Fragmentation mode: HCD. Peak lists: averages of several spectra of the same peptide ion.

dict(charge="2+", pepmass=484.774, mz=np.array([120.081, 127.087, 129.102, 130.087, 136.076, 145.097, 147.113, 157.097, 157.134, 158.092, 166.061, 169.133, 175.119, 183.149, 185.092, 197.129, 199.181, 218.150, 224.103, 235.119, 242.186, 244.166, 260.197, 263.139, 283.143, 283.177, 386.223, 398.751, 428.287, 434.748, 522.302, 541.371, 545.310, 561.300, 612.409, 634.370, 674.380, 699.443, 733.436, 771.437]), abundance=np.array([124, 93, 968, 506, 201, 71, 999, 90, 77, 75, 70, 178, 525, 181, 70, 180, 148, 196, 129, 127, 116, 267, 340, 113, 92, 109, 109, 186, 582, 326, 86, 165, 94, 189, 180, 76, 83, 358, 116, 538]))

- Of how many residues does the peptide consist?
  The peptide has 10 residues.

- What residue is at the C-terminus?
  That is lysine (K).

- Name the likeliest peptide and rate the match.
  1. DGPSALPLAK	99%

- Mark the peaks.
  129.102 -> y1-H2O | 130.087 -> y1-NH3 | 147.113 -> y1 | 218.150 -> y2 | 398.751 -> y8²⁺ | 428.287 -> y4 | 541.371 -> y5 | 612.409 -> y6 | 699.443 -> y7

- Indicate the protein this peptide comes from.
  2-dehydro-3-deoxyphosphooctonate aldolase (kdsA, P0A715), residues 250 to 259.

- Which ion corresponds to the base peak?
  m/z 147.113 corresponds to y1, i.e. the last residue (K), charge 1+.

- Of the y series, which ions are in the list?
  y1, y2, y4, y5, y6, y7 and y8.